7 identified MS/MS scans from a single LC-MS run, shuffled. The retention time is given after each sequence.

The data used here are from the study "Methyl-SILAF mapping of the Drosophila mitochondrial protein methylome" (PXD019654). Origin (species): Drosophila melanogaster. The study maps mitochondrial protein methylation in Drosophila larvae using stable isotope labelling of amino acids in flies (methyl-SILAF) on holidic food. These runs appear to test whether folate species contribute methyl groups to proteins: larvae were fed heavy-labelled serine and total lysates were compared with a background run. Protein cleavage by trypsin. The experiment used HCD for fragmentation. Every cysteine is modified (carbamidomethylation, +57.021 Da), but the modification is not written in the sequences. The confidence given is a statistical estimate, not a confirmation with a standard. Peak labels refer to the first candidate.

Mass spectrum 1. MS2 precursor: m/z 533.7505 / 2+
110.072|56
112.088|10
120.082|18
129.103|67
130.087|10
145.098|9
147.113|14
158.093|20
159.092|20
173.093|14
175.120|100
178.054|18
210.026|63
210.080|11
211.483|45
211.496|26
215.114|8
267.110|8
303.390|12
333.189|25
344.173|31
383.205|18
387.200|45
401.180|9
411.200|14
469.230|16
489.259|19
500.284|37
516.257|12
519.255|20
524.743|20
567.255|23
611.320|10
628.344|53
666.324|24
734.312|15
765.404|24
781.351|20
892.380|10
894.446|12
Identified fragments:
m/z 175.120: y1 +R
m/z 333.189: y3 +TG
m/z 519.255: y5 +GE
m/z 666.324: y6 +F
m/z 781.351: y7 +D
m/z 469.230: y8^2 +R
m/z 401.180: b3 +ERD
m/z 734.312: b6 +FGE
m/z 892.380: b8 +TG
m/z 158.093: y1-17
m/z 215.114: y2-17
m/z 524.743: parent-18^2
m/z 112.088: imm(R-17)
m/z 120.082: imm(F)
Possible identities:
1. ERDFGETGR [confident, 99%]
Eluted at 43.7 min

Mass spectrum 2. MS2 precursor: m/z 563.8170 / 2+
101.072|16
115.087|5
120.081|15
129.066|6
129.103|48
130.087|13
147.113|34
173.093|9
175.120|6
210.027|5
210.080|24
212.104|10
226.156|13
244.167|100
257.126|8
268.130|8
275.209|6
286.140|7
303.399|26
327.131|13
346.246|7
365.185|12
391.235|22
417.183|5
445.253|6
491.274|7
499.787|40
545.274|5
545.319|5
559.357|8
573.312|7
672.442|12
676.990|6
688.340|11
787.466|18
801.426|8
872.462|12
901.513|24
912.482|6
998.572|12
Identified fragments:
m/z 147.113: y1 +K
m/z 275.209: y2 +K
m/z 346.246: y3 +A
m/z 559.357: y5 +NV
m/z 672.442: y6 +I
m/z 787.466: y7 +D
m/z 901.513: y8 +N
m/z 998.572: y9 +P
m/z 499.787: y9^2
m/z 129.066: b2 +GA
m/z 129.103: y1-18
m/z 130.087: y1-17
m/z 491.274: y9-17^2
m/z 101.072: a2
m/z 327.131: int(PND)
Possible identities:
1. GAPNDINVAKK [confident, 99%]
Probable co-eluting peptide: AGQAIDQGVNR (2+), giving y1 175.120, b3 257.126, y4 445.253, y5 573.312, y6 688.340, y7 801.426, y8 872.462
Eluted at 48.5 min

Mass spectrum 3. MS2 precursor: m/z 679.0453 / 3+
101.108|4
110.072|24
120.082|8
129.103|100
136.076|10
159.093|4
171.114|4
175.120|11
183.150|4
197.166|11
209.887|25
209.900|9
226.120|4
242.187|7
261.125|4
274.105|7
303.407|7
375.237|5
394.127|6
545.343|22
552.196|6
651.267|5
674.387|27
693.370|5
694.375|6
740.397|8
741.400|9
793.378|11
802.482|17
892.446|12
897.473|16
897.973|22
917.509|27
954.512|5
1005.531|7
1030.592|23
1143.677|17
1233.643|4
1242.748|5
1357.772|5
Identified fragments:
m/z 175.120: y1 +R
m/z 375.237: y3 +SL
m/z 545.343: y5 +GI
m/z 674.387: y6 +E
m/z 802.482: y7 +K
m/z 917.509: y8 +D
m/z 1030.592: y9 +L
m/z 1143.677: y10 +L
m/z 1242.748: y11 +V
m/z 1357.772: y12 +D
m/z 897.473: y16^2
m/z 242.187: b2 +KI
m/z 793.378: b7
m/z 892.446: b8 +V
m/z 1005.531: b9 +L
m/z 1233.643: b11 +LD
m/z 101.108: a1
m/z 171.114: int(GI)
m/z 274.105: int(SAD)
m/z 394.127: int(DYD)
m/z 136.076: imm(Y)
m/z 897.973: y16^2+i
Possible identities:
1. KISADYDVLLDKEGISLR [confident, 99%]
Eluted at 112.2 min

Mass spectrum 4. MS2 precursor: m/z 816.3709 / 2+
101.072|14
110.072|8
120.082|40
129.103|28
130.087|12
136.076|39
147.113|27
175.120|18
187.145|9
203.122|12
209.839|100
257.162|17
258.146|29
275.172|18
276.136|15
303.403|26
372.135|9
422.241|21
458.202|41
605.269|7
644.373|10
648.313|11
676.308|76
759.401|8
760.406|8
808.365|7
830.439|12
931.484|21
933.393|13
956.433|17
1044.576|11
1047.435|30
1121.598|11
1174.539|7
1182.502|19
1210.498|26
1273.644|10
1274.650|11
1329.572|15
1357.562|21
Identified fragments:
m/z 147.113: y1 +K
m/z 275.172: y2 +Q
m/z 422.241: y3 +F
m/z 956.433: y7
m/z 1174.539: y9 +FA
m/z 458.202: b4
m/z 605.269: b5 +F
m/z 676.308: b6 +A
m/z 933.393: b8 +PC
m/z 1047.435: b9 +N
m/z 1210.498: b10 +Y
m/z 1357.562: b11 +F
m/z 129.103: y1-18
m/z 130.087: y1-17
m/z 257.162: y2-18
m/z 258.146: y2-17
m/z 648.313: a6
m/z 1182.502: a10
m/z 1329.572: a11
m/z 276.136: int(FQ)
m/z 372.135: int(PCN)
m/z 101.072: imm(Q)
m/z 120.082: imm(F)
m/z 136.076: imm(Y)
Possible identities:
1. RGEDFAPCNYFQK [confident, 99%]
Eluted at 92.2 min

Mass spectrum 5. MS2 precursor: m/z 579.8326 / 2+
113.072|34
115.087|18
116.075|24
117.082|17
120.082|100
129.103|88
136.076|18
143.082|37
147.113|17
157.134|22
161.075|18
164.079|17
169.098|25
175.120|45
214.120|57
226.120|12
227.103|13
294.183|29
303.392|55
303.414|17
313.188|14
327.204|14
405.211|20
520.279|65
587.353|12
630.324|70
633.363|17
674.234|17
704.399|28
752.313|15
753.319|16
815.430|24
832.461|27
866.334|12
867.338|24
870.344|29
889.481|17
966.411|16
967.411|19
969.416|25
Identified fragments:
m/z 147.113: y1 +K
m/z 294.183: y2 +F
m/z 520.279: y4 +PE
m/z 633.363: y5 +L
m/z 704.399: y6 +A
m/z 832.461: y7 +Q
m/z 143.082: b2 +AA
m/z 214.120: b3 +A
m/z 327.204: b4 +L
m/z 129.103: y1-18
m/z 405.211: y3-18
m/z 815.430: y7-17
m/z 115.087: a2
m/z 313.188: int(ALQ)
m/z 120.082: imm(F)
Possible identities:
1. AAALQALPEFK [confident, 99%]
Eluted at 104.2 min

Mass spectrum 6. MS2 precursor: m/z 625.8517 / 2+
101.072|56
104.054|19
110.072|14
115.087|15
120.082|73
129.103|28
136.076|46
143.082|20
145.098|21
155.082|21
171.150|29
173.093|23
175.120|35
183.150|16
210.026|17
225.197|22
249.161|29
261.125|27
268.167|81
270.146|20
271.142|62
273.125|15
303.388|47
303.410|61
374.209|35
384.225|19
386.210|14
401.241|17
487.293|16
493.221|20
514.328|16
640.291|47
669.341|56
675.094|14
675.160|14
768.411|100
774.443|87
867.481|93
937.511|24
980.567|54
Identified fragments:
m/z 175.120: y1 +R
m/z 669.341: y5
m/z 768.411: y6 +V
m/z 867.481: y7 +V
m/z 980.567: y8 +L
m/z 143.082: b2 +AA
m/z 271.142: b3 +Q
m/z 384.225: b4 +L
m/z 115.087: a2
m/z 101.072: imm(Q)
m/z 104.054: imm(M)
m/z 136.076: imm(Y)
Possible identities:
1. AAQLVVSLMYR [confident, 99%]
Eluted at 117.4 min

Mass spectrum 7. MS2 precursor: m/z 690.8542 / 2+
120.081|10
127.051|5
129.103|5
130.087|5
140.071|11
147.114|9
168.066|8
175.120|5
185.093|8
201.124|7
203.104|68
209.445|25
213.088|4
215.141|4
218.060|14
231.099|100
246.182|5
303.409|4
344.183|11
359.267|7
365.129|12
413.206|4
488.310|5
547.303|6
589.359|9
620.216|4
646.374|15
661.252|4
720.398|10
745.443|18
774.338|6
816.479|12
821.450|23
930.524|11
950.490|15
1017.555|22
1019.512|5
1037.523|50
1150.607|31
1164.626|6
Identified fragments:
m/z 147.114: y1 +K
m/z 246.182: y2 +V
m/z 359.267: y3 +L
m/z 488.310: y4 +E
m/z 589.359: y5 +T
m/z 720.398: y6 +M
m/z 821.450: y7 +T
m/z 950.490: y8 +E
m/z 1037.523: y9 +S
m/z 1150.607: y10 +L
m/z 231.099: b2 +TE
m/z 344.183: b3 +L
m/z 129.103: y1-18
m/z 130.087: y1-17
m/z 1019.512: y9-18
m/z 213.088: b2-18
m/z 413.206: b4-18
m/z 774.338: b7-18
m/z 203.104: a2
m/z 201.124: int(LS)
Possible identities:
1. TELSETMTELVK [confident, 99%]
Eluted at 114.1 min